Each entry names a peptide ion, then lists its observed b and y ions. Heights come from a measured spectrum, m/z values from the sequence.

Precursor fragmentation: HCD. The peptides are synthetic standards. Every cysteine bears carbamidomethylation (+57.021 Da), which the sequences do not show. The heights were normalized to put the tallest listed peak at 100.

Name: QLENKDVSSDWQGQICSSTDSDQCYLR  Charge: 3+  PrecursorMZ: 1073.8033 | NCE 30
1491.584 = 100% "y12"
1331.553 = 75% "y11"
941.415 = 60% "y7"
1056.442 = 60% "y8"
739.356 = 58% "y5"
1244.521 = 55% "y10"
1157.489 = 52% "y9"
611.297 = 40% "y4"
175.119 = 31% "y1"
1604.668 = 29% "y13"
1116.517 = 26% "b10"
827.426 = 25% "b7"
242.150 = 24% "b2"
451.266 = 24% "y3"
854.383 = 22% "y6"
1246.526 = 21% "y21^2"
288.203 = 20% "y2"
1302.596 = 18% "b11"
744.342 = 17% "b13^2"
728.357 = 10% "b6"
808.371 = 10% "b14^2"
1001.490 = 9% "b9"
1430.655 = 9% "b12"
485.235 = 8% "b4"
914.458 = 8% "b8"
1789.748 = 7% "y15"

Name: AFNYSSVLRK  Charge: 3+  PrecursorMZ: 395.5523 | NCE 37
689.430 = 100% "y6"
602.398 = 61% "y5"
416.298 = 27% "y3"
515.366 = 25% "y4"
852.494 = 20% "y7"
147.113 = 16% "y1"
219.113 = 13% "b2"
303.214 = 13% "y2"
345.219 = 7% "y6^2"
301.703 = 4% "y5^2"

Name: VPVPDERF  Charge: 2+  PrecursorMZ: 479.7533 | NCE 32
663.310 = 100% "y5"
197.128 = 44% "b2"
451.230 = 36% "y3"
762.378 = 19% "y6"
859.431 = 15% "y7"
332.158 = 14% "y5^2"
166.086 = 5% "y1"
430.219 = 5% "y7^2"
296.197 = 4% "b3"
566.257 = 4% "y4"
322.187 = 3% "y2"

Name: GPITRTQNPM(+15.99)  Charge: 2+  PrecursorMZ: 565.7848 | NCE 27
263.106 = 100% "y2"
868.464 = 84% "b8"
863.404 = 18% "y7"
754.421 = 15% "b7"
377.149 = 9% "y3"
155.081 = 8% "b2"
483.262 = 6% "b9^2"
762.356 = 5% "y6"
976.488 = 5% "y8"
166.053 = 4% "y1"
268.166 = 3% "b3"
434.735 = 3% "b8^2"
525.314 = 3% "b5"
369.213 = 2% "b4"
537.274 = 2% "y9^2"
626.362 = 2% "b6"
606.255 = 1% "y5"

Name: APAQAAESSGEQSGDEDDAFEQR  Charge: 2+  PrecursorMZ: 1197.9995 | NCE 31
1756.689 = 100% "y16"
368.193 = 89% "b4"
650.326 = 82% "y5"
1582.625 = 64% "y14"
1268.503 = 63% "y11"
439.230 = 56% "b5"
1669.657 = 54% "y15"
765.353 = 53% "y6"
1009.422 = 53% "y8"
1181.471 = 44% "y10"
1885.732 = 44% "y17"
303.178 = 43% "y2"
1956.769 = 40% "y18"
639.310 = 37% "b7"
510.267 = 29% "b6"
1396.561 = 29% "y12"
432.220 = 26% "y3"
169.097 = 24% "b2"
175.119 = 22% "y1"
1162.481 = 21% "y22^2"
880.380 = 18% "y7"
240.134 = 17% "b3"
1124.449 = 17% "y9"
579.289 = 16% "y4"
726.342 = 15% "b8"
999.438 = 11% "b11"
1386.577 = 9% "b15"